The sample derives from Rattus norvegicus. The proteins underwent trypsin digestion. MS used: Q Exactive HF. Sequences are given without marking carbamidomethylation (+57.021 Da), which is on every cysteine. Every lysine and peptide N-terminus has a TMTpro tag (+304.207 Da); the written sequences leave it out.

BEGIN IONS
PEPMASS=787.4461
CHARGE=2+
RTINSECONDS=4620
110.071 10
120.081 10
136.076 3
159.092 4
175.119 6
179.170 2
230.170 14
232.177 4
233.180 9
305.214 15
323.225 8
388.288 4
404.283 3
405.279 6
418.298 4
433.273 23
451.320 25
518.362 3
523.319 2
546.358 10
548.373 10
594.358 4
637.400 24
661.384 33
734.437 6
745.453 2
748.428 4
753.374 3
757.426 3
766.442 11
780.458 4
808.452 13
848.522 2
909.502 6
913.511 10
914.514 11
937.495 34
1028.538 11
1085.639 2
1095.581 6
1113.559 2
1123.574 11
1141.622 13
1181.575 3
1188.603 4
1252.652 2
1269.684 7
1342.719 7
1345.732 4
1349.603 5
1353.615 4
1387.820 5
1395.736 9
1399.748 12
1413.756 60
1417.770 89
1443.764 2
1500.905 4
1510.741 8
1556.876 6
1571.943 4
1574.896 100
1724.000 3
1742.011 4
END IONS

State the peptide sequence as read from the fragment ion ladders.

Precursor: m/z 787.4461; charge: 2+; neutral mass: 1572.878 Da.

From a start of water plus a proton (19.018), the y ions read from the C-terminal end:
y1 451.320: +432.302 = K(+304.21)
y2 637.400: +186.080 = W
y3 766.442: +129.042 = E
y4 913.511: +147.069 = F
y5 1028.538: +115.027 = D
y6 1141.622: +113.084 = L/I
Step from the last y ion to MH+: 432.26 = Q with the terminal +304.21

Reading from the N-terminal end, the b series starts at a proton (1.007):
b1 433.273: +432.266 = Q with the terminal +304.21
b2 546.358: +113.085 = L/I
b3 661.384: +115.026 = D
b4 808.452: +147.068 = F
b5 937.495: +129.043 = E
b6 1123.574: +186.079 = W
Final b -> MH+ less water: 432.30 = K(+304.21)

The peptide matched here is QLDFEWK; its mass is calculated as 1572.880 Da. The ladders do not distinguish L from I.

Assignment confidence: 99%
Peaks accounted for: 120.08 (imm. F), 159.09 (imm. W), 305.21 (intact tag), 405.28 (a1), 433.27 (b1), 451.32 (y1), 518.36 (a2), 546.36 (b2), 637.40 (y2), 661.38 (b3), 748.43 (y3-H2O), 766.44 (y3), 780.46 (a4), 808.45 (b4), 909.50 (a5), 913.51 (y4), 914.51 (y4 13C), 937.50 (b5), 1028.54 (y5), 1095.58 (a6), 1123.57 (b6), 1141.62 (y6)